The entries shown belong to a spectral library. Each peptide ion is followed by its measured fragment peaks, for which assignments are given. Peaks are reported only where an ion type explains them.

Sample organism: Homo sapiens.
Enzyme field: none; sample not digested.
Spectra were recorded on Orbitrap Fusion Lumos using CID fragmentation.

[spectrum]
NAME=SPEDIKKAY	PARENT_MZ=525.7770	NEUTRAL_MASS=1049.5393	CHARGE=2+
157.097	64 "a2"
182.081	233 "y1"
185.092	119 "b2"
227.102	46 "int PE"
253.118	213 "y2"
296.124	522 "b3-H2O"
314.134	164 "b3"
342.129	119 "int PED"
381.212	386 "y3"
399.721	159 "b7++"
411.151	42 "b4-H2O"
424.729	590 "y7-H2O++"
426.234	382 "b8-H2O++"
429.161	502 "b4"
433.734	310 "y7++"
435.239	881 "b8++"
441.318	53 "int IKKA"
482.260	999 "y8++"
509.308	457 "y4"
516.776	50 "p-H2O++"
542.244	279 "b5"
622.391	407 "y5"
670.340	114 "b6"
719.409	60 "y6-H2O"
737.419	975 "y6"
780.427	108 "b7-H2O"
798.434	332 "b7"
848.452	102 "y7-H2O"
851.458	118 "b8-H2O"
866.463	246 "y7"
869.472	268 "b8"
ID confidence: 99%

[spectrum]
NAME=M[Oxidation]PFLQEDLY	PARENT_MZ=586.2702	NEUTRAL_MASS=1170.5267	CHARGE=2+
182.081	134 "y1"
277.155	39 "y2-H2O"
295.164	28 "y2"
633.308	110 "b5"
762.341	35 "b6"
877.375	173 "b7"
990.458	999 "b8"
ID confidence: 95%

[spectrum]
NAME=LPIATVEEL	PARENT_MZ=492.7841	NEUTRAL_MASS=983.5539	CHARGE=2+
243.133	200 "y2-H2O"
261.144	100 "y2"
324.228	98 "b3"
358.160	31 "int VEE"
372.176	39 "y3-H2O"
390.187	73 "y3"
395.263	26 "b4"
471.242	39 "y4-H2O"
496.313	22 "b5"
590.305	71 "y5"
595.380	144 "b6"
661.337	153 "y6"
724.423	330 "b7"
853.466	999 "b8"
ID confidence: 99%

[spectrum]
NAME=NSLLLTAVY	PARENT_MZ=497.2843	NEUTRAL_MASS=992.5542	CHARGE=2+
182.081	249 "y1"
352.186	463 "y3"
428.248	60 "b4"
453.234	999 "y4"
541.333	791 "b5"
566.320	61 "y5"
624.370	49 "b6-H2O"
642.381	798 "b6"
713.425	43 "b7"
794.480	55 "b8-H2O"
795.462	62 "b8-NH3"
812.487	734 "b8"
ID confidence: 90%